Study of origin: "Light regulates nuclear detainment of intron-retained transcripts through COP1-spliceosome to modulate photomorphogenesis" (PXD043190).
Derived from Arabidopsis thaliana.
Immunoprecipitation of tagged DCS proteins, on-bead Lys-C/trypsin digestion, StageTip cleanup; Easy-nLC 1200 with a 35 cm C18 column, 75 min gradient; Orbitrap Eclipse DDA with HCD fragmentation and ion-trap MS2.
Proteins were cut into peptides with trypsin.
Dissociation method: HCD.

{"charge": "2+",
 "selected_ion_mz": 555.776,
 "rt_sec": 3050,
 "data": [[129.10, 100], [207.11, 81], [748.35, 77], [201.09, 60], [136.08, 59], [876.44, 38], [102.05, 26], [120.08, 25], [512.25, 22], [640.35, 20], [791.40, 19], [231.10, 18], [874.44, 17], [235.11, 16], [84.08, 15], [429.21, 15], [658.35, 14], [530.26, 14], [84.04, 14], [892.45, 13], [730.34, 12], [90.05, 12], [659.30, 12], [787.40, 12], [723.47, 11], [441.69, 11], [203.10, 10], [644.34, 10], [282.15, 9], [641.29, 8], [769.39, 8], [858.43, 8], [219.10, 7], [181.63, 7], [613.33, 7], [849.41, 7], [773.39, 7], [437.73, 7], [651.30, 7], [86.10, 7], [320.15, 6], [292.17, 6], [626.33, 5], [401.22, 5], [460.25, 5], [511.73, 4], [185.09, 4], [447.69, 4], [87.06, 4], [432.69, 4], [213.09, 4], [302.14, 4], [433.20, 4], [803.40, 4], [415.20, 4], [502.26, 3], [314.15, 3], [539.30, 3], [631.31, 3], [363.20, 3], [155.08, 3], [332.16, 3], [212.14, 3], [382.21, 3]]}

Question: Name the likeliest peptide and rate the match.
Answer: AYKPPSFTEA (99%)

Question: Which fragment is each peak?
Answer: Imm-E-H2O (84.04), Imm-K-NH3 (84.08), y1 (90.05), Imm-E (102.05), Imm-F (120.08), Imm-Y (136.08), int(PS) (185.09), y2-H2O (201.09), int(TE-CO) (203.10), a2 (207.11), int(TE-H2O) (213.09), y2 (219.10), int(TE) (231.10), b2 (235.11), int(PPS) (282.15), int(YK) (292.17), y3-H2O (302.14), int(PSF-H2O) (314.15), y3 (320.15), int(PSF) (332.16), b3 (363.20), int(PPSF) (429.21), int(PSFT) (433.20), b8-H2O 2+ (437.73), b4 (460.25), int(PPSFT) (530.26), b5-H2O (539.30), b6-H2O (626.33), b6 (644.34), y6 (651.30), int(PPSFTE) (659.30), y7-H2O (730.34), y7 (748.35), b7-H2O (773.39), b7 (791.40), y8-H2O (858.43), b8-H2O (874.44), y8 (876.44), b8 (892.45)

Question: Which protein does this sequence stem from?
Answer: Ribulose bisphosphate carboxylase small subunit 2B, chloroplastic (RBCS-2B, P10797), residues 172 to 181 (other genes whose proteins hold it: 3).